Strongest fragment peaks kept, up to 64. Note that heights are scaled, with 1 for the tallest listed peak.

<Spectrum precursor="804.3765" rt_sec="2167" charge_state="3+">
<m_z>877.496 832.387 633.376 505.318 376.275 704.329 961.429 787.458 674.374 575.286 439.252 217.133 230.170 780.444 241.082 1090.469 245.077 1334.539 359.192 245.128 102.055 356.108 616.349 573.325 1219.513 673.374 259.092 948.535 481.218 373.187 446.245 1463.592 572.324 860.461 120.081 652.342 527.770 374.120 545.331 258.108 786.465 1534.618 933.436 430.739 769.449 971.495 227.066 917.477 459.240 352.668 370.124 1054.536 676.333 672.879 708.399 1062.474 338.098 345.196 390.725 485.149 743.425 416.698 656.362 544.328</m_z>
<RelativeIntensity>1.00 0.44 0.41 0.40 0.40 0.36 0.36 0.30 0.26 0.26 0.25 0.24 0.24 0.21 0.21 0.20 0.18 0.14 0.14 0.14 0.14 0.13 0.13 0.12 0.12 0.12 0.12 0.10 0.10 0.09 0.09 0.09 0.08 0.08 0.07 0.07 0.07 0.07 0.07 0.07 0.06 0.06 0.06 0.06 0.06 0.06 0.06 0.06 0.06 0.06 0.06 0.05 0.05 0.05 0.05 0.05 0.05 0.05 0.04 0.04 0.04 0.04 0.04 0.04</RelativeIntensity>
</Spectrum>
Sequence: (+229.16)-SEEEQEEEDEAPFQEK(+229.16)
Reliability: high, 99%
Mods: a TMT 6/10/11-plex tag on the N-terminus and a TMT 6/10/11-plex tag on K16; Molecular formula: C96[13C]8H157N21[15N]2O42; Error: +0.5 ppm; Bonds covered: 14 of 15; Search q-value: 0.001; Protein match: Nuclear ubiquitous casein and cyclin-dependent kinase substrate 1 (NUCKS1, Q9H1E3); Measured neutral mass: 2410.108 Da
Fragment assignments:
y1: 376.275
y2: 505.318
y3: 633.376
y4: 780.444
y4^2: 390.725
y5: 877.496
y5^2: 439.252
y6: 948.535
b2: 446.245
b3: 575.286
b4: 704.329
b5: 832.387
b6: 961.429
b7: 1090.469
b8: 1219.513
b9: 1334.539
b10: 1463.592
b11: 1534.618
y3-NH3: 616.349
y5-NH3^2: 430.739
a4: 676.333
a6: 933.436
a7: 1062.474
int PF-CO: 217.133
int ED-H2O: 227.066
int EE-H2O: 241.082
int ED: 245.077
int PF: 245.128
int EQ: 258.108
int EE: 259.092
int EED-H2O: 356.108
int PFQ: 373.187
int EED: 374.120
imm(E): 102.055
imm(F): 120.081
tag ion: 230.170

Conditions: The sample analysed here came from Homo sapiens. SDS lysis of frozen tumour tissue, pooling per subgroup, trypsin digestion, TMT 4-plex labelling, basic pH RP fractionation into 12 fractions, TiO2 phosphopeptide enrichment; nanoLC-MS/MS on Orbitrap Fusion/Velos, HCD, data-dependent. Sample details: material: pituitary tumour tissue; clinical group: non-functioning pituitary tumour; extract: TiO2 phosphopeptide enrichment; tmt channels: non-invasive/non-recurrent (126), invasive (127, 129), recurrent (130); fraction: bRPLC fraction 12. Peptides were produced with trypsin as the protease. Fragmented by HCD.